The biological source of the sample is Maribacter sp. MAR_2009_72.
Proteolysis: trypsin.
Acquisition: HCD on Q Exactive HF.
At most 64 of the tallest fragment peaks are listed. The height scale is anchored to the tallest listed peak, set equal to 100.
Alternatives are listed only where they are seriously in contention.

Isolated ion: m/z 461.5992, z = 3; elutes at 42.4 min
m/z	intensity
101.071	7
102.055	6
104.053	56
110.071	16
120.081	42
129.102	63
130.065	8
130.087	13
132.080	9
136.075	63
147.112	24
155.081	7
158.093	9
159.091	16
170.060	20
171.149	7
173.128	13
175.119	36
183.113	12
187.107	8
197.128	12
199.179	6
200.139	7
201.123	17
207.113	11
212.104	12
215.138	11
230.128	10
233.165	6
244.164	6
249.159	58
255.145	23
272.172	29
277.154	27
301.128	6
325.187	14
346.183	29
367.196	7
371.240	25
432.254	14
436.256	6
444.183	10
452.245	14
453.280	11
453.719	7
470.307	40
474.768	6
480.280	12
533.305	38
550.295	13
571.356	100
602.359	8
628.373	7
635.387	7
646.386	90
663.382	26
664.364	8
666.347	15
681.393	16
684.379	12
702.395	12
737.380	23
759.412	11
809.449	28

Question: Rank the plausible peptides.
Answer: EVKPNLMTVVPR, probability 99%

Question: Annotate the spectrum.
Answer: a(1) 102.055 | imm(M) 104.053 | y(1)-NH3 158.093 | y(1) 175.119 | a(2) 201.123 | y(2)-NH3 255.145 | y(2) 272.172 | internal PNL 325.187 | y(3) 371.240 | b(4)-H2O 436.256 | y(4)-NH3 453.280 | y(4) 470.307 | b(5)-H2O 550.295 | y(5) 571.356 | b(6)-H2O 663.382 | b(6)-NH3 664.364 | b(6) 681.393 | y(6)-H2O 684.379 | y(6) 702.395
Another precursor seems to contribute: IYITGLSR (2+, m/z 461.77): b(2) 277.154 | y(4) 432.254 | y(5) 533.305 | y(6) 646.386 | y(7) 809.449